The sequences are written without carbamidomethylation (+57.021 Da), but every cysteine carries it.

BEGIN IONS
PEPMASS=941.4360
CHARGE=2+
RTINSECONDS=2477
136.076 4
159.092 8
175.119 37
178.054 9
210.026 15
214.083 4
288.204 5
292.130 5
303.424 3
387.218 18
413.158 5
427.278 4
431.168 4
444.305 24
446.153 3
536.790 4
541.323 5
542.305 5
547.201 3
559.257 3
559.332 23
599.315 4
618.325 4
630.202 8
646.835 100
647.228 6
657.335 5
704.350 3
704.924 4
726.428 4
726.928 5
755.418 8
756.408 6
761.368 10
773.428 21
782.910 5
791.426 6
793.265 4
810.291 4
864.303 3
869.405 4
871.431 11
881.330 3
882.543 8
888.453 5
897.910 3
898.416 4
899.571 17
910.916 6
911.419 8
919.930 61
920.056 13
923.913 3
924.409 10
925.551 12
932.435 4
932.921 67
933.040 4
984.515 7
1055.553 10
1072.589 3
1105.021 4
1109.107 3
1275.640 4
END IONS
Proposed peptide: (carb)-TSENDGYAIDVDDLRR
Match confidence: more likely than not, 80%
Annotated peaks:
175.119,y1
444.305,y3
559.332,y4
773.428,y6
888.453,y7
536.790,y9++
618.325,y10++
646.835,y11++
704.350,y12++
761.368,y13++
869.405,y15++
647.228,b6
810.291,b7
881.330,b8
427.278,y3-NH3
541.323,y4-H2O
542.305,y4-NH3
657.335,y5-NH3
755.418,y6-H2O
756.408,y6-NH3
871.431,y7-NH3
984.515,y8-NH3
1055.553,y9-NH3
1275.640,y11-NH3
214.083,b2-H2O
630.202,b6-NH3
793.265,b7-NH3
864.303,b8-NH3
932.435,precursor-H2O++
932.921,precursor-NH3++
292.130,GYA internal
446.153,SEND internal
136.076,imm. Y

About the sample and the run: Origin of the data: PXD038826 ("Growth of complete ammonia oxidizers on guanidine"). The specimen is from Candidatus Nitrospira inopinata. Proteomics of the comammox bacterium Nitrospira inopinata grown on guanidine or ammonium as sole substrate. The design compares protein expression between the two substrate treatments, with replicate cultures. Cleavage enzyme: trypsin. The measurements used Q Exactive HF as the mass spectrometer and HCD for fragmentation.